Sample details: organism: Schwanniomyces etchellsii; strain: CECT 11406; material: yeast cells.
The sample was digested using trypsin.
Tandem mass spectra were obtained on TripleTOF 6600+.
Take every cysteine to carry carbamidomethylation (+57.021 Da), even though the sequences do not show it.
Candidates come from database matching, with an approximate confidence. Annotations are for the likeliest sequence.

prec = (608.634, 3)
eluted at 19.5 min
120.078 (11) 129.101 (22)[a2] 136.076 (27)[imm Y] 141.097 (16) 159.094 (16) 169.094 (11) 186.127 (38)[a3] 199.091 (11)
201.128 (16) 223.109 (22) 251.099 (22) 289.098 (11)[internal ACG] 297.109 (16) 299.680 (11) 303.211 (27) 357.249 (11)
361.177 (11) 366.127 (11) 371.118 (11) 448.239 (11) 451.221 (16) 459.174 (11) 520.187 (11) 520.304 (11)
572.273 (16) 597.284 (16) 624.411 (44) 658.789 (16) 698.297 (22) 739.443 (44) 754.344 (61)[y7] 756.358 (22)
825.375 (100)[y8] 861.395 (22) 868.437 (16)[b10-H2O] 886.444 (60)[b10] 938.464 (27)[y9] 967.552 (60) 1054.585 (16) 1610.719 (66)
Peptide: VGGTIVACGAIAGYNDASK
Reliability: 60%